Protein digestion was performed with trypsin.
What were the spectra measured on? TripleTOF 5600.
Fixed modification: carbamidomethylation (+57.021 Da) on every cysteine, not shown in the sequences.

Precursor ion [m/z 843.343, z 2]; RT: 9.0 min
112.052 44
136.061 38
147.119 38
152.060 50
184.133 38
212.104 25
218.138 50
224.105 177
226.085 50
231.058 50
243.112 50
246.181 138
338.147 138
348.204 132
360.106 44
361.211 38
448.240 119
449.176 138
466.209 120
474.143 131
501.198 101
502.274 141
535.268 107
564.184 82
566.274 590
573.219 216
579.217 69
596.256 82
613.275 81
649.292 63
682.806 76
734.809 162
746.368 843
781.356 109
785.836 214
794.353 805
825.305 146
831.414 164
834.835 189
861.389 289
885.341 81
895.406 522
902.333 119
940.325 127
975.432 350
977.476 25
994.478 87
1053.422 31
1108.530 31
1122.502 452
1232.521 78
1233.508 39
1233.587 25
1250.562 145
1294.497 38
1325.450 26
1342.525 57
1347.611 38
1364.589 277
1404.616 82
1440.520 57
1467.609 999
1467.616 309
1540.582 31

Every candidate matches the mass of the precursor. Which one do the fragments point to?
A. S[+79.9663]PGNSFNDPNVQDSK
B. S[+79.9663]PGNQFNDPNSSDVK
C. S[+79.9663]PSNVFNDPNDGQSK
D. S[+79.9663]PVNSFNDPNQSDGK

S[+79.9663]PGNQFNDPNSSDVK, candidate B. Per candidate, the matched b and y ions number 3 for A, 15 for B, 0 for C and 0 for D.

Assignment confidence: 99%
Ions assigned: 212.104 (internal PN), 224.105 (b3-H3PO4), 246.181 (y2), 338.147 (b4-H3PO4), 361.211 (y3), 448.240 (y4), 466.209 (b5-H3PO4), 535.268 (y5), 564.184 (b5), 613.275 (b6-H3PO4), 682.806 (y12^2), 746.368 (y7), 794.353 (precursor-H3PO4^2), 825.305 (b7), 834.835 (precursor-NH3^2), 861.389 (y8), 940.325 (b8), 975.432 (y9), 1053.422 (b10-H3PO4), 1122.502 (y10), 1250.562 (y11), 1342.525 (b13-H3PO4), 1364.589 (y12), 1404.616 (y13-NH3), 1440.520 (b13)